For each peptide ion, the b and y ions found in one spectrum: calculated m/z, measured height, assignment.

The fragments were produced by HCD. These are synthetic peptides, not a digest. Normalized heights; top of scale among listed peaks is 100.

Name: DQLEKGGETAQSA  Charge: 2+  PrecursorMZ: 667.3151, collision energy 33
177.087	64	y2
244.093	100	b2
305.146	14	y3
357.177	22	b3
376.183	2	y4
429.204	2	b8 2+
477.230	1	y5
479.727	10	b9 2+
486.219	14	b4
515.246	5	b10 2+
579.275	3	b11 2+
614.314	8	b5
622.791	6	b12 2+
671.336	3	b6
728.357	5	b7
848.411	6	y9
857.400	16	b8
958.448	12	b9
977.453	8	y10
1029.485	17	b10
1090.537	8	y11
1157.543	8	b11

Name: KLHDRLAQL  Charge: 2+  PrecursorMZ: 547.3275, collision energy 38
132.102	7	y1
242.186	6	b2
260.160	4	y2
325.690	2	b5 2+
331.198	1	y3
379.245	4	b3
382.232	2	b6 2+
417.751	9	b7 2+
426.738	41	y7 2+
481.780	8	b8 2+
483.280	3	y8 2+
494.272	4	b4
600.383	23	y5
650.373	4	b5
715.410	48	y6
763.457	3	b6
834.494	12	b7
852.469	100	y7
962.553	4	b8
965.553	44	y8

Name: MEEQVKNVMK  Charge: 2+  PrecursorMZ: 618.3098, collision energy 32
147.113	100	y1
261.090	68	b2
278.153	37	y2
390.133	16	b3
488.268	26	y8 2+
491.265	18	y4
518.192	25	b4
552.790	28	y9 2+
619.360	32	y5
859.398	17	b7
958.466	40	b8
975.529	28	y8
1089.507	15	b9

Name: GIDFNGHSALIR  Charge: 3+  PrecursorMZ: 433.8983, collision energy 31
171.113	27	b2
175.119	21	y1
286.140	5	b3
288.203	7	y2
348.711	23	y6 2+
377.222	18	y7 2+
401.287	7	y3
434.243	57	y8 2+
472.324	15	y4
507.778	25	y9 2+
559.356	60	y5
563.288	2	b11 2+
565.291	100	y10 2+
696.415	25	y6
753.437	32	y7
867.480	23	y8

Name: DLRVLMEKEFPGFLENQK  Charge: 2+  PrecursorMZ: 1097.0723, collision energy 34
147.113	31	y1
229.118	19	b2
275.171	27	y2
385.219	17	b3
389.214	60	y3
518.257	63	y4
597.372	35	b5
631.334	42	b10 2+
631.341	42	y5
728.412	33	b6
778.409	19	y6
781.905	17	b13 2+
835.431	17	y7
838.447	16	b14 2+
857.455	51	b7
902.969	15	b15 2+
932.484	100	y8
959.990	21	b16 2+
985.550	45	b8
1024.020	31	b17 2+
1039.559	70	y17 2+
1079.552	29	y9
1114.593	81	b9
1208.595	16	y10
1261.661	53	b10

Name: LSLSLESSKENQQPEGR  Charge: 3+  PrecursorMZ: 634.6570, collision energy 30
175.119	5	y1
201.123	42	b2
229.622	3	y4 2+
232.140	17	y2
314.207	2	b3
361.183	3	y3
401.239	9	b4
458.236	69	y4
543.270	6	y9 2+
586.294	15	y5
586.786	14	y10 2+
630.302	49	y11 2+
658.838	2	b12 2+
694.824	48	y12 2+
714.353	7	y6
751.366	48	y13 2+
794.882	100	y14 2+
828.396	14	y7
851.424	40	y15 2+
894.940	41	y16 2+
957.438	14	y8
1085.533	7	y9
1388.640	4	y12

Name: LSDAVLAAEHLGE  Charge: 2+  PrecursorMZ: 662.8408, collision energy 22
148.060	9	y1
201.123	21	b2
205.082	12	y2
316.150	21	b3
318.166	8	y3
387.187	51	b4
420.217	1	y8 2+
455.225	16	y4
469.751	1	y9 2+
486.256	84	b5
504.261	8	b10 2+
505.269	1	y10 2+
560.803	3	b11 2+
562.783	2	y11 2+
584.267	21	y5
589.314	9	b12 2+
599.340	35	b6
606.299	2	y12 2+
655.305	58	y6
670.377	23	b7
726.342	80	y7
741.414	7	b8
839.426	100	y8
870.457	3	b9
938.494	24	y9
1007.516	5	b10
1009.531	7	y10
1120.600	5	b11
1124.558	14	y11
1177.621	3	b12
1211.590	6	y12

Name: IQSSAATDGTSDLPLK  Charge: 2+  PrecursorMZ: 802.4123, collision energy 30
147.113	33	y1
242.150	94	b2
329.182	23	b3
357.250	54	y3
470.334	33	y4
487.251	6	b5
681.841	14	y14 2+
745.870	7	y15 2+
830.462	39	y8
945.489	29	y9
1046.536	47	y10
1117.573	56	y11
1188.611	27	y12
1275.643	31	y13
1362.675	100	y14